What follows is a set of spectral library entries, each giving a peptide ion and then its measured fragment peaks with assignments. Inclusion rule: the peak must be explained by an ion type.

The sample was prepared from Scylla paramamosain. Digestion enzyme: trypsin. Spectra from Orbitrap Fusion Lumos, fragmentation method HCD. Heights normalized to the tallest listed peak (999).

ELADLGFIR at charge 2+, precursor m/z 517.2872
102.055	66	a1
120.081	150	immonium F
143.118	228	LG-CO internal
158.092	46	y1-NH3
159.076	39	AD-CO internal
171.113	321	LG internal
175.119	332	y1
187.071	98	AD internal
201.123	72	DL-CO internal
205.097	35	GF internal
215.139	999	a2
225.123	98	b2-H2O
229.119	39	DL internal
243.134	132	b2
271.177	142	y2-NH3
286.140	49	DLG internal
288.203	75	y2
296.161	86	b3-H2O
300.156	54	LAD internal
318.181	88	LGF internal
357.177	40	ADLG internal
411.187	75	b4-H2O
418.246	34	y3-NH3
435.272	90	y3
475.266	62	y4-NH3
492.293	654	y4
588.349	40	y5-NH3
605.377	747	y5
720.404	385	y6
773.430	38	y7-H2O
791.440	502	y7
P(correct): 99%